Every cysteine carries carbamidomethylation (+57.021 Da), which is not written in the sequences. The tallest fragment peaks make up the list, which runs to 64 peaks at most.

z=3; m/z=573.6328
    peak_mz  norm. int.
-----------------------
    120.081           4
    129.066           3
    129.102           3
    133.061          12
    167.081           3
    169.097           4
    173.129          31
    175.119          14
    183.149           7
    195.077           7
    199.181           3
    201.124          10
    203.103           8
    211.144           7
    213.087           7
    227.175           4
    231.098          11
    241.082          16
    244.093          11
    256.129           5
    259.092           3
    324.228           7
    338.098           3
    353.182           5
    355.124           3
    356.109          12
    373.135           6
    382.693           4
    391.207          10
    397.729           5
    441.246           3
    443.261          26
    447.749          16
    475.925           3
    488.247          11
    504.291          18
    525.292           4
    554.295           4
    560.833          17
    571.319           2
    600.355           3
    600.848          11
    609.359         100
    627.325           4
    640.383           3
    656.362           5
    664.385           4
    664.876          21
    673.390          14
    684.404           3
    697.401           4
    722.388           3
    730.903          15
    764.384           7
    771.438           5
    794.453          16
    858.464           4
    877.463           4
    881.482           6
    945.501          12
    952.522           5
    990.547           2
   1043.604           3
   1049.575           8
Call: EEDQPLLIHRPSER - very high
Chemical formula: C73H119N23O25
Monoisotopic mass: 1717.8747 Da
Mass error: +1.1 ppm
Explained intensity: 62%
Cleavages seen: 9 of 13
Precursor neutral mass: 1717.877 Da
What each peak is: 609.36: y10^2+, 664.88: y11-17^2+, 504.29: y8^2+, 560.83: y9^2+, 447.75: y7^2+, 241.08: b2-18, 730.90: y12^2+, 175.12: y1, 673.39: y11^2+, 356.11: b3-18, 244.09: internal DQ, 600.85: y10-17^2+, 488.25: y4, 231.10: a2, 391.21: y6^2+, 324.23: internal PLL, 211.14: internal PL, 764.38: y6-17, 183.15: internal PL-28, 373.14: internal EDQ, 877.46: y7-17, 227.18: internal LL, 664.39: y11-18^2+, 382.69: y6-17^2+, 627.33: y5-17, 199.18: internal LL-28, 259.09: b2, 355.12: internal EDQ-18, 722.39: y12-17^2+, 600.36: y10-18^2+, 990.55: y8-17

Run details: Recorded for this sample: run type: standard. The spectra were recorded with HCD fragmentation. No biological sample was used; the peptides were synthesised.